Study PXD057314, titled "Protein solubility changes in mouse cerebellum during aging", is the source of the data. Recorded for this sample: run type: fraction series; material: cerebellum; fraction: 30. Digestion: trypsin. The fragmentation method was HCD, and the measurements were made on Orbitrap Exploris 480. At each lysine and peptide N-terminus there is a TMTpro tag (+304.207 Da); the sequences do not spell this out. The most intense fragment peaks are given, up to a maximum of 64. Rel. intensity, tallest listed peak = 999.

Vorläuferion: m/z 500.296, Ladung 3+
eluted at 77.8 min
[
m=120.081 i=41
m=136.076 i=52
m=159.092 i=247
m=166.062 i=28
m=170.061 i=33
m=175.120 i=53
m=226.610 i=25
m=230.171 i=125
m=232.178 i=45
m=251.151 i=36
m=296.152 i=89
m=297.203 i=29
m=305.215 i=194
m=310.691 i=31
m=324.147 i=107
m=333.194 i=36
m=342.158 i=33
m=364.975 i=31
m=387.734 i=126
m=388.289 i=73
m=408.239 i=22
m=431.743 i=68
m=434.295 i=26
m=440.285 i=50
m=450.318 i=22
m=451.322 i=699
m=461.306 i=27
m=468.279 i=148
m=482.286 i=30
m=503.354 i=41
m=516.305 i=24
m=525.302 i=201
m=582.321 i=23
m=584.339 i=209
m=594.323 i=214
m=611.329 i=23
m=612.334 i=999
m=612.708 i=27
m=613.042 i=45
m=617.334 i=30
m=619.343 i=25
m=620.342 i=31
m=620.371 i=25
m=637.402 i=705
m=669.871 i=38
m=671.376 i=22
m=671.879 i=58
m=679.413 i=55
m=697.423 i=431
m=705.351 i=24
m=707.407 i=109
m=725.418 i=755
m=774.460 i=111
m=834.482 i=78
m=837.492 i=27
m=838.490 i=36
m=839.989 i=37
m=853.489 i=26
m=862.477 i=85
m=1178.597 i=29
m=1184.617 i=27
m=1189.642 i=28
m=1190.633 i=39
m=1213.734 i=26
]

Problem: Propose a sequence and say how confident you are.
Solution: YGSLHWK
Confidence in the match: almost certain
Could also be: none close

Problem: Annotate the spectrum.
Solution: 136.076 immonium Y, 159.092 immonium W, 251.151 internal LH, 296.152 internal HW-CO, 305.215 whole tag, 310.691 y(2)-NH3++, 324.147 internal HW, 387.734 y(3)++, 431.743 b(5)++, 434.295 y(1)-NH3, 440.285 a(1), 451.322 y(1), 468.279 b(1), 516.305 y(6)++, 525.302 b(2), 584.339 a(3), 594.323 b(3)-H2O, 612.334 b(3), 620.371 y(2)-NH3, 637.402 y(2), 697.423 a(4), 707.407 b(4)-H2O, 725.418 b(4), 774.460 y(3), 834.482 a(5), 862.477 b(5)